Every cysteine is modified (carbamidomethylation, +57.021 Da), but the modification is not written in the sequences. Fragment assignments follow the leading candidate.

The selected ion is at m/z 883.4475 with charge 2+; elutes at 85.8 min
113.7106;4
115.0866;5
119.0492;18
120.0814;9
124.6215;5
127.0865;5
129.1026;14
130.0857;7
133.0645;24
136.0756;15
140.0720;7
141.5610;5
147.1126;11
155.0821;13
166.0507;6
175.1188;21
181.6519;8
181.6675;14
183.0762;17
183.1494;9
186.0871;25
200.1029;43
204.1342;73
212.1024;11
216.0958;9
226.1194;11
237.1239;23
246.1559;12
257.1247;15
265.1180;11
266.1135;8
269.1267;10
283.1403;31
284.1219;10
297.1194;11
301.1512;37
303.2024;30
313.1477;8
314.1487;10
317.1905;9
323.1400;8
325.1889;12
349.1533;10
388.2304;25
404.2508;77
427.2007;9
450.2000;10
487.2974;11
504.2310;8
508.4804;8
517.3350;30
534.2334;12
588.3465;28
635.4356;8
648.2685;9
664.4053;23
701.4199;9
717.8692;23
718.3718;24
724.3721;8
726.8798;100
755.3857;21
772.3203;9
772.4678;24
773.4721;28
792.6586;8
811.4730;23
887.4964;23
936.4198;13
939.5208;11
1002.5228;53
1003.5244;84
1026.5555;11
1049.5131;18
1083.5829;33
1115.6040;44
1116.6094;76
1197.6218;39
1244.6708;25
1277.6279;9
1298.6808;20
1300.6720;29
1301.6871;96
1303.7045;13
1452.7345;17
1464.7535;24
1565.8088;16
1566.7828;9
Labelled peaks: 147.1126: y1, 204.1342: y2, 303.2024: y3, 404.2508: y4, 517.3350: y5, 664.4053: y6, 811.4730: y7, 939.5208: y8, 1026.5555: y9, 1083.5829: y10, 1197.6218: y11, 1298.6808: y12, 1452.7345: y14, 726.8798: y14++, 755.3857: y15++, 186.0871: b2, 257.1247: b3, 314.1487: b4, 129.1026: y1-H2O, 130.0857: y1-NH3, 717.8692: y14-H2O++, 718.3718: y14-NH3++, 297.1194: b4-NH3, 212.1024: internal-GPG, 226.1194: internal-AGP, 283.1403: internal-AGPG, 313.1477: internal-GPGT, 120.0814: Imm-F
Candidate peptides: {"ANAGPGTNGSQFFITVGK": "99%"}
Modifications: none
Chemical formula: C78H120N22O25
Theoretical neutral mass: 1764.8795 Da
Mass error: +0.5 ppm
Explained intensity: 39%
Cleavages seen: 15 of 17
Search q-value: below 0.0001
Protein: Peptidyl-prolyl cis-trans isomerase A (ppiA, P9WHW3)
Position in protein: 116-133
Precursor neutral mass: 1764.880 Da
Residues whose order the peaks leave open: A1-N2, P5-G6
Likely co-fragmented peptide: AQTYGQLDDALTVAAAR/2 at m/z 882.45, with 175.1188: y1, 200.1029: b2, 246.1559: y2, 301.1512: b3, 317.1905: y3, 388.2304: y4, 487.2974: y5, 588.3465: y6, 772.4678: y8, 887.4964: y9, 1002.5228: y10, 1115.6040: y11

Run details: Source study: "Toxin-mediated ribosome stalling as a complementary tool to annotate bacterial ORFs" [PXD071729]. Material from Mycobacterium tuberculosis H37Rv was analysed. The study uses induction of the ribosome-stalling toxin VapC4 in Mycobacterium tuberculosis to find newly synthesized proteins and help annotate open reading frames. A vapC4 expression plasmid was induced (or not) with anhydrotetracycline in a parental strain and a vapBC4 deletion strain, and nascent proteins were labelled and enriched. Protease: trypsin. The mass spectrometer was Orbitrap Eclipse.